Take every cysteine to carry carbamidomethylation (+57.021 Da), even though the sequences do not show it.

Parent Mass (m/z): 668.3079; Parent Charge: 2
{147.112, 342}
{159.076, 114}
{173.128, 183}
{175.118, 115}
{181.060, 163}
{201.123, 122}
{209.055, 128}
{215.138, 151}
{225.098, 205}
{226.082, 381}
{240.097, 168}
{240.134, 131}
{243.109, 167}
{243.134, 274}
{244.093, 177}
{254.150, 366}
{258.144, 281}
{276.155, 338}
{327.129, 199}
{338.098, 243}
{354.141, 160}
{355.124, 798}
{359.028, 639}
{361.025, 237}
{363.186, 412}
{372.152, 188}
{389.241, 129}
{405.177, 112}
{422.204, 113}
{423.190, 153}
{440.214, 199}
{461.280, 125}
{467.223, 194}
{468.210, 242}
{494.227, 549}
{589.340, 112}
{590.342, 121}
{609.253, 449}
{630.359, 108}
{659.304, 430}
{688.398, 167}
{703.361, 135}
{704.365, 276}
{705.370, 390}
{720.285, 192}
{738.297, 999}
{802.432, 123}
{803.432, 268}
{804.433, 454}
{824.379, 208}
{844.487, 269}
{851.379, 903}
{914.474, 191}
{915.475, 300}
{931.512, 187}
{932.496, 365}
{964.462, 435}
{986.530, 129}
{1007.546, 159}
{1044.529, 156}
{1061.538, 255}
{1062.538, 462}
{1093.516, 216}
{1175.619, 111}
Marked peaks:
147.112,y1
215.138,int(EL-CO)
225.098,b2-H2O
226.082,b2-NH3
243.109,b2
243.134,int(EL)
244.093,int(NE)
258.144,y2-H2O
276.155,y2
354.141,b3-H2O
355.124,b3-NH3
363.186,y3
372.152,b3
467.223,b4-H2O
468.210,b4-NH3
494.227,y4
609.253,y5
659.304,p-H2O^2
720.285,y6-H2O
738.297,y6
824.379,b7-H2O
851.379,y7
964.462,y8
1093.516,y9
Proposed sequence: QNELIEDMSEK - 0.99
Calculated mass: 1334.6024 Da
Share of listed intensity explained: 51%
Organism: Bdellovibrio bacteriovorus

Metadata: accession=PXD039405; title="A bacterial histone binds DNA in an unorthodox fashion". Digested with trypsin. Fragmentation mode: HCD.